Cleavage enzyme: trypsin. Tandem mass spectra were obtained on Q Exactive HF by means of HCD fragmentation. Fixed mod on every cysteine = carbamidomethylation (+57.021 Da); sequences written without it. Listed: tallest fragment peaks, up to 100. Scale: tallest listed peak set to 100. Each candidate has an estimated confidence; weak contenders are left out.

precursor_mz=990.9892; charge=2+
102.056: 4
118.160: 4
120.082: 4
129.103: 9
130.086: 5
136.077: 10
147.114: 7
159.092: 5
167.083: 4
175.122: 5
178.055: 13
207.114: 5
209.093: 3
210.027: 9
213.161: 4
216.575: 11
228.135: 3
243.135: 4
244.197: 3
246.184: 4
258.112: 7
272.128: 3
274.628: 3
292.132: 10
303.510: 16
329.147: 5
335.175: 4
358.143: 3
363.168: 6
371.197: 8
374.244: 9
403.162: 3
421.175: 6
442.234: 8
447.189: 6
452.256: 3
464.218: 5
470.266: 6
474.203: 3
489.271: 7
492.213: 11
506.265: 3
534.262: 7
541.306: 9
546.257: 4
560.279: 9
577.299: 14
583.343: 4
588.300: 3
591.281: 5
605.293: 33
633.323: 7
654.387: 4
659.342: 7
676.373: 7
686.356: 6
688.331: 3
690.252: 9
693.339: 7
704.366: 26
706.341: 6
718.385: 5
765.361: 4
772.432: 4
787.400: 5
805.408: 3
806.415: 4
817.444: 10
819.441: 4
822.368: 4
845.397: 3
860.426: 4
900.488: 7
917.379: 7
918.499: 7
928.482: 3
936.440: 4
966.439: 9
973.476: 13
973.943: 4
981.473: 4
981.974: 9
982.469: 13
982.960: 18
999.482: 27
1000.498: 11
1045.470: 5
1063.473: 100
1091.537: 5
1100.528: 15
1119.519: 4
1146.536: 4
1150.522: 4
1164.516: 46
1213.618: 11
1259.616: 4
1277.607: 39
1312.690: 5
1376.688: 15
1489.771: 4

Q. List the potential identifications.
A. AYGAELVLTPGSEGM[Oxidation]N[Deamidated]GAVK, 99%

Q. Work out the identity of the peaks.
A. y11 1063.473, y12 1164.516, y13 1277.607, b6 605.293, y11-CH4SO 999.482, b7 704.366, y12-CH4SO 1100.528, y14 1376.688, a6 577.299, p-NH3++ 982.469, b5 492.213, y13-CH4SO 1213.618, b8 817.444, b3 292.132, Y immonium 136.077, y4 374.244, y1-H2O 129.103, y10 966.439, p-H2O++ 981.974, int GAEL 371.197, y1 147.114, b9-H2O 900.488, int GAE 258.112, y5 489.271, b9 918.499, a7 676.373, y7 693.339, int YGAE 421.175, b7-H2O 686.356, b4 363.168, y14-CH4SO 1312.690, a5 464.218, y1-NH3 130.086, a2 207.114, y11-H2O 1045.470, y12-H2O 1146.536, y8 822.368, E immonium 102.056, a4 335.175, y15 1489.771, y2 246.184, y13-H2O 1259.616, int EL 243.135, int LV 213.161, b5-H2O 474.203, int GAV 228.135

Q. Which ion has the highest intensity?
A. m/z 1063.473 is assigned as y11, that is, the last 11 residues (PGSEGMNGAVK), charge 1+.